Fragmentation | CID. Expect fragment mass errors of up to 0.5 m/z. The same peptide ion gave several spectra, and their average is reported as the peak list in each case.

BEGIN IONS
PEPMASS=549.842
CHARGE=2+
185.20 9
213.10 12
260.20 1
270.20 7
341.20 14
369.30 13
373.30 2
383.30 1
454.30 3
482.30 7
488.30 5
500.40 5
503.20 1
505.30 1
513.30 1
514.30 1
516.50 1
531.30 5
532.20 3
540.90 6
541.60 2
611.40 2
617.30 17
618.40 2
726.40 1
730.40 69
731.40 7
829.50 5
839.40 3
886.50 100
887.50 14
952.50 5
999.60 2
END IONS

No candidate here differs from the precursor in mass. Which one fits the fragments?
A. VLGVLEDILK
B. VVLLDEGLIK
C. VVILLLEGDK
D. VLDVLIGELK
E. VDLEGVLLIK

A, that is, VLGVLEDILK. The b and y ion matches total 17 for A, 7 for B, 3 for C, 7 for D and 8 for E.

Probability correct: 0.99
Peaks accounted for: y2+ 260.20 | y3+ 373.30 | y4+ 488.30 | y5+ 617.30 | y6+ 730.40 | y7+ 829.50 | y8+ 886.50 | y9+ 999.60 | y9++ 500.40 | b2+ 213.10 | b3+ 270.20 | b4+ 369.30 | b5+ 482.30 | b6+ 611.40 | b7+ 726.40 | b8+ 839.40 | b9+ 952.50 | a2+ 185.20 | a4+ 341.20 | a5+ 454.30 | precursor-H2O++ 540.90 | y5+ 13C 618.40 | y6+ 13C 731.40 | y8+ 13C 887.50